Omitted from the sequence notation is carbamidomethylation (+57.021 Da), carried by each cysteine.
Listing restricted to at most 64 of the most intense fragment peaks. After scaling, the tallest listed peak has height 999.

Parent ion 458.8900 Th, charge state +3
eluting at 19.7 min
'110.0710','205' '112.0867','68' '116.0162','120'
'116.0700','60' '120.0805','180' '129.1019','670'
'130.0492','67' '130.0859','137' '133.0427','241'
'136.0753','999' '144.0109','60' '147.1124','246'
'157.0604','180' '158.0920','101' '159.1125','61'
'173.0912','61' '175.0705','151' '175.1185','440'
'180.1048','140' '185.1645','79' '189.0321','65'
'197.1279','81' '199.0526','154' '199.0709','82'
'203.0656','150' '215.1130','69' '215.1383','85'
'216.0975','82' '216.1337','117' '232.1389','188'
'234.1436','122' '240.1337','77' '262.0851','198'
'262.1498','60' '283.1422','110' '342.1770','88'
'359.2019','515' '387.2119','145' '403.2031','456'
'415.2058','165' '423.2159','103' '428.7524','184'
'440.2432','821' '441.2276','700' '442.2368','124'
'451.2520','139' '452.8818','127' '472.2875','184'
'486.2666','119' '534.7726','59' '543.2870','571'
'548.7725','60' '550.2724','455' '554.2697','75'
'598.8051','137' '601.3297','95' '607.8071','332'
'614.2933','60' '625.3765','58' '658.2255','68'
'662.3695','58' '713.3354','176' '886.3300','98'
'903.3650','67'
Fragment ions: y1 +R at 175.1185 | y2 +S at 262.1498 | y3 +P at 359.2019 | y3 2+ at 180.1048 | y4 +L at 472.2875 | y5 +E at 601.3297 | y7 2+ +RV at 428.7524 | y8 2+ +D at 486.2666 | y9 2+ +N at 543.2870 | y10 2+ +E at 607.8071 | b7 at 903.3650 | y1-NH3 at 158.0920 | y3-NH3 at 342.1770 | y9-NH3 2+ at 534.7726 | y10-H2O 2+ at 598.8051 | b5-NH3 at 658.2255 | b7-NH3 at 886.3300 | a1 at 133.0427 | a2 at 262.0851 | prec-H2O 3+ at 452.8818 | imm(R-NH3) at 112.0867
Peptide call: CENDRVELPSR, 0.90
PTMs: only the fixed ones | Theoretical neutral mass: 1373.6358 Da | Explained intensity: 32% | Backbone bonds with an ion: 9 of 10 | Protein match: Protein smoothened (SMO, Q99835) | Organism: Homo sapiens | Residues the ladder does not order: R5-V6

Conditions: Derived from Homo sapiens. Conditions of this sample: material: urine; clinical group: healthy; extract: protein fraction (ultrafiltration retentate, digested); fraction: fraction 6; method: LC-MS/MS, Q Exactive. The data were collected using HCD fragmentation.